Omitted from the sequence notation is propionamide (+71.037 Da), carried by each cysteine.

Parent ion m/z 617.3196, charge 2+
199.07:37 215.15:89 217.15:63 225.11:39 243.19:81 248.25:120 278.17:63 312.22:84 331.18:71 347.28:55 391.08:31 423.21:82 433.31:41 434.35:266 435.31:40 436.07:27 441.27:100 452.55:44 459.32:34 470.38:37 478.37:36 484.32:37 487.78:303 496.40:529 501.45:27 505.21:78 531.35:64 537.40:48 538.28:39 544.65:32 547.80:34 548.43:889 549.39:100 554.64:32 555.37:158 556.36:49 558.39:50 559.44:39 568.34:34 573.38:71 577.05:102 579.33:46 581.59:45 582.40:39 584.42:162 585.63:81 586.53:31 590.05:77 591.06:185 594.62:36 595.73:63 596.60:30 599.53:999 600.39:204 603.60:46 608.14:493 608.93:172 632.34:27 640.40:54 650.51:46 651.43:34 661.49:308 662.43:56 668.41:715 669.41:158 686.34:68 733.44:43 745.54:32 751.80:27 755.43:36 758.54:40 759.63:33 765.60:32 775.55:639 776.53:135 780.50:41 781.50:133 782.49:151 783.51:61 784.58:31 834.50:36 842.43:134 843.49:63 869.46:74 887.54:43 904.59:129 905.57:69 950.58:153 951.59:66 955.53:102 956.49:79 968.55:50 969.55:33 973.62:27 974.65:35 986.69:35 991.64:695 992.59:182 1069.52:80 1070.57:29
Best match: EISENINSVTK
Reliability: very high
PTMs: none | Elemental formula: C51H88N14O21 | Precursor error: -0.2 ppm | Share of listed intensity explained: 56% | Cleavages seen: 8 of 10 | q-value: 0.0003 | Source protein: Methionine synthase (CD630_35960, Q181J6) | Protein positions: 282-292 | Observed mass: 1232.625 Da
Explained peaks:
m/z 215.15: a2
m/z 243.19: b2
m/z 248.25: y2
m/z 312.22: b3-H2O
m/z 347.28: y3
m/z 434.35: y4
m/z 435.31: y4 13C
m/z 441.27: b4-H2O
m/z 459.32: b4
m/z 496.40: y9(2+)
m/z 531.35: y5-NH3
m/z 548.43: y5
m/z 549.39: y5 13C
m/z 555.37: b5-H2O
m/z 573.38: b5
m/z 608.14: prec-H2O(2+)
m/z 661.49: y6
m/z 662.43: y6 13C
m/z 668.41: b6-H2O
m/z 686.34: b6
m/z 758.54: y7-NH3
m/z 775.55: y7
m/z 776.53: y7 13C
m/z 782.49: b7-H2O
m/z 869.46: b8-H2O
m/z 904.59: y8
m/z 905.57: y8 13C
m/z 968.55: b9-H2O
m/z 973.62: y9-H2O
m/z 986.69: b9
m/z 991.64: y9
m/z 992.59: y9 13C
m/z 1069.52: b10-H2O

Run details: Origin (species): Clostridioides difficile 630. Recorded for this sample: strain: 630Δerm; material: cells; extract: cytosolic protein fraction; medium: brain heart infusion (BHI) complex medium; time: late exponential phase; internal standard: 15N-labelled cells grown on 15N-CDCM. The sample was digested using trypsin. Instrument used: LTQ Orbitrap Velos. Fragmentation used: CID. Expect fragment mass errors of up to 0.5 m/z.